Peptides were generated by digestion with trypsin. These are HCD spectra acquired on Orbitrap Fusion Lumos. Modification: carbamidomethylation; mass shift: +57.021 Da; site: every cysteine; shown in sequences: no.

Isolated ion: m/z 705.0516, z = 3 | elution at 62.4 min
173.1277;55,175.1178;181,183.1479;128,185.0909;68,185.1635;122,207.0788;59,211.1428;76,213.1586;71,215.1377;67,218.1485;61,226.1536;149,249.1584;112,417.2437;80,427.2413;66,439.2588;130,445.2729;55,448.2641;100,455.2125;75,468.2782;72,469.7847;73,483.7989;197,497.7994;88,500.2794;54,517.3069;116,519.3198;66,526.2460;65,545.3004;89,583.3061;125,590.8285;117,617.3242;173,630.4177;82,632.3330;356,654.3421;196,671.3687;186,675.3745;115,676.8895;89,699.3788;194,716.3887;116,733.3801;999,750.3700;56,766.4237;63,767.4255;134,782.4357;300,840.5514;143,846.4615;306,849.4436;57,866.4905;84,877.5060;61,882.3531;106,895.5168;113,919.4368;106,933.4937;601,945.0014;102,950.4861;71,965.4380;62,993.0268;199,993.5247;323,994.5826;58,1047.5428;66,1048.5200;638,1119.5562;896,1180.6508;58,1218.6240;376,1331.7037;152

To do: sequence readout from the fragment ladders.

The precursor ion at m/z 705.0516 carries charge 3+, so its neutral mass is 2112.133 Da.

Start at 19.018 (water plus a proton) and follow the y series from the C-terminus:
y1 175.1178: +156.1000 = R
y3 417.2437: +242.1259 = a gap that could be E + L/I, or K + N
y4 545.3004: +128.0567 = Q
y5 632.3330: +87.0326 = S
y6 733.3801: +101.0471 = T
y7 846.4615: +113.0814 = L/I
y8 933.4937: +87.0322 = S
y9 1048.5200: +115.0263 = D
y10 1119.5562: +71.0362 = A
y11 1218.6240: +99.0678 = V
y12 1331.7037: +113.0797 = L/I
End of the y ladder to MH+: 781.44 = a gap that this step does not resolve

The b series is read from the N-terminus and starts from a proton (1.007):
b2 226.1536: +225.1463 = a gap that could be K + P
b4 468.2782: +242.1246 = a gap that could be E + L/I, or K + N
b5 583.3061: +115.0279 = D
b6 654.3421: +71.0360 = A
b7 782.4357: +128.0936 = K
b8 895.5168: +113.0811 = L/I
b9 994.5826: +99.0658 = V
b(n) 1180.6508: +186.0682 = a gap that could be W, or A + D, or E + G

That gives <gap 225.1463><gap 242.1246>DAKLVADSLTSQ<gap 242.1259>R; these steps do not settle the rest. Each L may be isoleucine.

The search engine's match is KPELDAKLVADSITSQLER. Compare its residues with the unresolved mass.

- KP: calculated 225.148, observed 225.1463
- EL: calculated 242.127, observed 242.1246
- LE: calculated 242.127, observed 242.1259
Total: 2112.143 Da calculated, 2112.133 Da from the precursor.

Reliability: 0.99
Annotated peaks:
ion	m/z
y1	175.1178
int. LV-28	185.1635
int. LV	213.1586
int. IT	215.1377
b2	226.1536
y3	417.2437
b8-18^2+	439.2588
b8^2+	448.2641
int. PELD	455.2125
b4	468.2782
b9^2+	497.7994
int. PELDA	526.2460
y4	545.3004
b5	583.3061
b11^2+	590.8285
y5	632.3330
b6	654.3421
prec-17^3+	699.3788
y6	733.3801
b7	782.4357
y7	846.4615
b8-18	877.5060
b8	895.5168
y8	933.4937
y18^2+	993.0268
y18^2+ 13C	993.5247
b9	994.5826
y9	1048.5200
y10	1119.5562
b11	1180.6508
y11	1218.6240
y12	1331.7037